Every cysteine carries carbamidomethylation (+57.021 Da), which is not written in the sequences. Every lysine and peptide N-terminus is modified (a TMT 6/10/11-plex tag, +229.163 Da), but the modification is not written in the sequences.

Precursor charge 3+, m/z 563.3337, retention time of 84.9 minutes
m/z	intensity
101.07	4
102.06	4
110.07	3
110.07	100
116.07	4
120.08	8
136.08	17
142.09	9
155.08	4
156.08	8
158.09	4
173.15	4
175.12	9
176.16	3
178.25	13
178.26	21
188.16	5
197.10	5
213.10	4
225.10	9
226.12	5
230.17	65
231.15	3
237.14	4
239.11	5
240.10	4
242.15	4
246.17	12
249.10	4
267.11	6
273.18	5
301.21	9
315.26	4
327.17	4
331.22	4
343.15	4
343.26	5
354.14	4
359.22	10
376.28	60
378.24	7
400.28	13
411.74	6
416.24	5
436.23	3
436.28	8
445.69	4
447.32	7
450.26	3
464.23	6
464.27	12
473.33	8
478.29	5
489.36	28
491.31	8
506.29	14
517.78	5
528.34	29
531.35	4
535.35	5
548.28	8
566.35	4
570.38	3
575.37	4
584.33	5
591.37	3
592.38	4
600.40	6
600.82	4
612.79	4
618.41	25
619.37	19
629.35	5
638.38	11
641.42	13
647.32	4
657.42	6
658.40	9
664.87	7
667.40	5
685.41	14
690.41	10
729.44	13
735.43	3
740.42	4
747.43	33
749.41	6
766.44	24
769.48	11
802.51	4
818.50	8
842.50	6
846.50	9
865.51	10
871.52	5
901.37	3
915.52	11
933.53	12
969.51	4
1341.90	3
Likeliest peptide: EFIAGVSHELK, confident, 99%
Error: +4.9 ppm; Intensity explained: 46%; Bonds covered: 10 of 10
Assignments:
ion	m/z
immonium H	110.07
cleaved tag	230.17
y1	376.28
b5	747.43
y2	489.36
y3	618.41
b3	619.37
b2	506.29
b7	933.53
b7-H2O	915.52
b1	359.22
b4	690.41
b6	846.50
immonium F	120.08
a6	818.50
y4++	378.24
y3-H2O	600.40
y5	842.50
a2	478.29
int IAG	242.15
immonium E	102.06
int SHE	354.14
a1	331.22
a3	591.37

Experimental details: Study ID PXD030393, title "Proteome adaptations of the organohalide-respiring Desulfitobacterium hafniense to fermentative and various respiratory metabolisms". Origin (species): Desulfitobacterium hafniense DCB-2. The sample: strain: DCB-2; material: cells; extract: OFF-Gel peptide fraction; fraction: 05. Digestion: trypsin. MS instrument: Orbitrap Fusion Lumos | fragmentation: HCD.